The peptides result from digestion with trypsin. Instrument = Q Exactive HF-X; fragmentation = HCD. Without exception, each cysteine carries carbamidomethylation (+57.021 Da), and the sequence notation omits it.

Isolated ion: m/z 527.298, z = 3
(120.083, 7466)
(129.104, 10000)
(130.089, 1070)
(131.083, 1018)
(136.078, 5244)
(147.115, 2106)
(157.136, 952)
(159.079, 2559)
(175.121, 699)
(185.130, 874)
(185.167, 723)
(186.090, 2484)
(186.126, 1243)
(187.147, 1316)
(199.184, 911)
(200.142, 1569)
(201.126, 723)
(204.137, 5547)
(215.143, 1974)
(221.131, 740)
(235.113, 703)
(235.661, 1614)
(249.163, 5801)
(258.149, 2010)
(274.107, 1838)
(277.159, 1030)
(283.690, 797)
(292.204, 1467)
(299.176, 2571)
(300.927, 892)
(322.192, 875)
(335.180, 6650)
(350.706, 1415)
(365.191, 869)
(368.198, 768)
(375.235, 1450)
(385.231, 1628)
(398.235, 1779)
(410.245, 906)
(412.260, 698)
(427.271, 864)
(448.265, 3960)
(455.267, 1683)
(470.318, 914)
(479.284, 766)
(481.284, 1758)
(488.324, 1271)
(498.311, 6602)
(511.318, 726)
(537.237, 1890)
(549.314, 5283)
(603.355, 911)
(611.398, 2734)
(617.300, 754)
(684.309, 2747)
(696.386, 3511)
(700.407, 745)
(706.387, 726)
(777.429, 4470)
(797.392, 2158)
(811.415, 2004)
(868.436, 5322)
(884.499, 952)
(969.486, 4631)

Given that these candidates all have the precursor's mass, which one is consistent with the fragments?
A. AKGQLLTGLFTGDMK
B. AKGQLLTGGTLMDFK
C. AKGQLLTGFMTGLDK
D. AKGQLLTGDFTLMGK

The answer is D. In terms of matched b and y ions, the counts are 8 for A, 8 for B, 8 for C and 13 for D.

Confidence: high
Peak annotations: 147.115 y1, 204.137 y2, 335.180 y3, 448.265 y4, 549.314 y5, 696.386 y6, 811.415 y7, 868.436 y8, 969.486 y9, 200.142 b2, 498.311 b5, 611.398 b6, 884.499 b9, 129.104 y1-18, 130.089 y1-17, 186.126 y2-18, 368.198 b4-17, 481.284 b5-17, 470.318 a5, 131.083 int(TG-28), 159.079 int(TG), 186.090 int(GQ), 187.147 int(LT-28), 215.143 int(LT), 274.107 int(TGD), 299.176 int(GQL), 412.260 int(GQLL), 427.271 int(KGQL), 120.083 imm. F